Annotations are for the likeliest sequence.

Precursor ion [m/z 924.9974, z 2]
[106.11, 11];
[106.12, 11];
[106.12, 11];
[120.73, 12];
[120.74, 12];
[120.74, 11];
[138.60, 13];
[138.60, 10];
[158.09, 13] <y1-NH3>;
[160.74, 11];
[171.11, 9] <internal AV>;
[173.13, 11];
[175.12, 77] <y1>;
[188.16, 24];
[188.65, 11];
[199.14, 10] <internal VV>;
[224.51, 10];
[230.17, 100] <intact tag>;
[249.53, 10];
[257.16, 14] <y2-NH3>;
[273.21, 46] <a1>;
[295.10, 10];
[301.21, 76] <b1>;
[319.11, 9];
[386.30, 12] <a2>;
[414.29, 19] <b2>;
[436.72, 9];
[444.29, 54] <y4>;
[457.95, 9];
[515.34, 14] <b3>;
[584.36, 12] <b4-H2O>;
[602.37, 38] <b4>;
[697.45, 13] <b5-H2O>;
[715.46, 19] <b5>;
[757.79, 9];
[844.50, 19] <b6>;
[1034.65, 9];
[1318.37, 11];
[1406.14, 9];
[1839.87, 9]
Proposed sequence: (tmt)-ALTSIENSASSDAVVR
Reliability: 0.99
Modified residues: a TMT 6/10/11-plex tag on the N-terminus
Elemental formula: C74[13C]4H134N21[15N]O29
Mass error: +0.6 ppm
Share of listed intensity explained: 68%
Measured neutral mass: 1847.980 Da
Stretches of unproven order: N7-D12, A13-V15

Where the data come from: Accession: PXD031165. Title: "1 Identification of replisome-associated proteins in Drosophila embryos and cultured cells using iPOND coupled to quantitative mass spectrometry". In terms of species, the sample is from Drosophila melanogaster. Experimental condition: material: whole embryos; time: 3-5 h after egg laying (post-MZT); extract: iPOND streptavidin pull-down of EdU-labelled nascent chromatin; multiplexed conditions: EdU pulse and thymidine chase replicates. The proteins underwent trypsin digestion. Ion dissociation was performed by HCD.